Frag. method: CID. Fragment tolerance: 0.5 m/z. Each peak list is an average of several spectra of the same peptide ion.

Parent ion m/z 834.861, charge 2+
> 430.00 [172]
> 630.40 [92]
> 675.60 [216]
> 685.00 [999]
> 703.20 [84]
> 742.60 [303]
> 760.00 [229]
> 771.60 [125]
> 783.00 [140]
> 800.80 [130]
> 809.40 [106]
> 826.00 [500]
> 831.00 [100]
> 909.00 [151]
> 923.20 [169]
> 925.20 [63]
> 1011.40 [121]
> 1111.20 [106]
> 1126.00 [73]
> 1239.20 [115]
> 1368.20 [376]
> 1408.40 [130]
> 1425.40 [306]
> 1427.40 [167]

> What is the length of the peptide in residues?
The peptide has 14 residues.

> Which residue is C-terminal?
K, that is, lysine.

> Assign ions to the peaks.
m/z 430.00: y3
m/z 703.20: y5
m/z 760.00: y6
m/z 923.20: y7
m/z 1111.20: y9
m/z 1368.20: y11
m/z 742.60: y12++
m/z 909.00: b8
m/z 1126.00: b10
m/z 1239.20: b11
m/z 1425.40: b12
m/z 675.60: y11-H2O++
m/z 1408.40: b12-NH3
m/z 685.00: y5-H2O or y11++
m/z 826.00: precursor-H2O++

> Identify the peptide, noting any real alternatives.
NADPC[+57.0215]TSYGC[+57.0215]LWPK, probability 0.99

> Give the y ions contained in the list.
y3, y5, y6, y7, y9, y11 and y12.

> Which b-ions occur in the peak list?
b8, b10, b11 and b12.

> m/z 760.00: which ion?
m/z 760.00: y6, the last 6 residues (GCLWPK), charge 1+.